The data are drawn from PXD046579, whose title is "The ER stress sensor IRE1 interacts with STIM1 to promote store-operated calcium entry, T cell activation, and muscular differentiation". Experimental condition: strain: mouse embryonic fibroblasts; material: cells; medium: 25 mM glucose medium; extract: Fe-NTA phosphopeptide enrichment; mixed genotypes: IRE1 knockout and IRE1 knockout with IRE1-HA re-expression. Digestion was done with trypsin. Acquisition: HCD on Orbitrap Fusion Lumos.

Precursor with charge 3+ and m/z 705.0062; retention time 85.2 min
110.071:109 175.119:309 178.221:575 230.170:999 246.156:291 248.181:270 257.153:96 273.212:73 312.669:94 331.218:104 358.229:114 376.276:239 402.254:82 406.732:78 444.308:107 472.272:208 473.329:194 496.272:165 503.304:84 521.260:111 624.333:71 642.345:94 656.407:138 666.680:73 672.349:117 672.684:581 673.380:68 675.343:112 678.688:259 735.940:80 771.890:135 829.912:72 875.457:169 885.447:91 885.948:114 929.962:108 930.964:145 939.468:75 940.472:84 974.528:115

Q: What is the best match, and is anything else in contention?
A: [TMT6plex]-QNPSRC[Carbamidomethyl]S[Phospho]VSLSNVEAR
Est. probability: 0.85
Competing matches: [TMT6plex]-QNPS[Phospho]RC[Carbamidomethyl]SVSLSNVEAR (0.10)

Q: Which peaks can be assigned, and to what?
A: 175.119 y1 | 230.170 intact tag | 246.156 y2 | 358.229 b1 | 406.732 b5^2 | 472.272 b2 | 521.260 b7-H3PO4^2 | 672.349 prec-H3PO4^3 | 675.343 y6 | 875.457 y8 | 885.447 b14-H3PO4^2 | 885.948 b14-H3PO4^2 13C | 974.528 y9

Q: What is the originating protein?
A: Cytosolic phospholipase A2 (Pla2g4a, P47713), residues 720 to 735.

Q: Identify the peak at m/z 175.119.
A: m/z 175.119 is identified as y1, representing the last residue (R), charge 1+.

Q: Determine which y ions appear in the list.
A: y1, y2, y6, y8 and y9.

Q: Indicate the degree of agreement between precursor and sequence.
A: Calc. m/z 705.0068, error -0.9 ppm.